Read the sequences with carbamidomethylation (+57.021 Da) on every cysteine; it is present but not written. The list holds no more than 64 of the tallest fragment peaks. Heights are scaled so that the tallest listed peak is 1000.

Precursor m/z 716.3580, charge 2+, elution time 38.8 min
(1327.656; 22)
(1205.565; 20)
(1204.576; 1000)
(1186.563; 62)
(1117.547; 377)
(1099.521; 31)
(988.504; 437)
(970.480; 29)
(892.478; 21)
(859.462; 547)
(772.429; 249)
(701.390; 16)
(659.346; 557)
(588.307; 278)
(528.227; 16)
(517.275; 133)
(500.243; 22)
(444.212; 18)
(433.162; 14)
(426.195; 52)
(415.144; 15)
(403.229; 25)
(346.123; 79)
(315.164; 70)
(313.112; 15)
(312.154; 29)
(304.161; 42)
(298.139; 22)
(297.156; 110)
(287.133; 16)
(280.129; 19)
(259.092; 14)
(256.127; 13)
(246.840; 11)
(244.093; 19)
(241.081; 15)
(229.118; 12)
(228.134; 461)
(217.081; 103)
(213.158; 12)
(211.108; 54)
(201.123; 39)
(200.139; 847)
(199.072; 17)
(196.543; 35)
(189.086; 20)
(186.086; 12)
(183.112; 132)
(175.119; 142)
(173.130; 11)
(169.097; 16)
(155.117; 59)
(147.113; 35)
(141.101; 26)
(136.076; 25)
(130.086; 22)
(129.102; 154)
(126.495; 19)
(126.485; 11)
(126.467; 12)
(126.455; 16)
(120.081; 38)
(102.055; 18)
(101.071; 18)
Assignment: NLSEESLAANVER (high, 99%)
Elemental formula: C58H98N18O24; Calculated mass: 1430.7001 Da; Precursor mass error: +0.9 ppm; Bonds covered: 11 of 12; Protein: 60S ribosomal protein L13 (SMACR_12601, A0A8S8ZXY5); Protein's organism: Sordaria macrospora; Neutral mass: 1430.701 Da; Order not fixed by the main ion series: N1-L2
Interpreted peaks:
(1327.656; 22) "?"
(1205.565; 20) "?"
(1204.576; 1000) "y11"
(1186.563; 62) "y11-H2O"
(1117.547; 377) "y10"
(1099.521; 31) "?"
(988.504; 437) "y9"
(970.480; 29) "?"
(892.478; 21) "?"
(859.462; 547) "y8"
(772.429; 249) "y7"
(701.390; 16) "?"
(659.346; 557) "y6"
(588.307; 278) "y5"
(528.227; 16) "?"
(517.275; 133) "y4"
(500.243; 22) "y4-NH3"
(444.212; 18) "b4"
(433.162; 14) "?"
(426.195; 52) "b4-H2O"
(415.144; 15) "?"
(403.229; 25) "y3"
(346.123; 79) "SEE internal"
(315.164; 70) "b3"
(313.112; 15) "?"
(312.154; 29) "?"
(304.161; 42) "y2"
(298.139; 22) "b3-NH3"
(297.156; 110) "b3-H2O"
(287.133; 16) "y2-NH3"
(280.129; 19) "?"
(259.092; 14) "EE internal"
(256.127; 13) "?"
(246.840; 11) "?"
(244.093; 19) "?"
(241.081; 15) "EE-H2O internal"
(229.118; 12) "VE internal"
(228.134; 461) "b2"
(217.081; 103) "SE internal"
(213.158; 12) "?"
(211.108; 54) "b2-NH3"
(201.123; 39) "LS internal"
(200.139; 847) "a2"
(199.072; 17) "SE-H2O internal"
(196.543; 35) "?"
(189.086; 20) "SE-CO internal"
(186.086; 12) "AN internal"
(183.112; 132) "LS-H2O internal"
(175.119; 142) "y1"
(173.130; 11) "LS-CO internal"
(169.097; 16) "?"
(155.117; 59) "?"
(147.113; 35) "?"
(141.101; 26) "?"
(136.076; 25) "?"
(130.086; 22) "?"
(129.102; 154) "?"
(126.495; 19) "?"
(126.485; 11) "?"
(126.467; 12) "?"
(126.455; 16) "?"
(120.081; 38) "?"
(102.055; 18) "Imm-E"
(101.071; 18) "?"

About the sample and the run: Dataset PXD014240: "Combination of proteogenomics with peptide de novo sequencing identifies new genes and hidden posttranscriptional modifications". Taxon: Sordaria macrospora. The protease used was trypsin.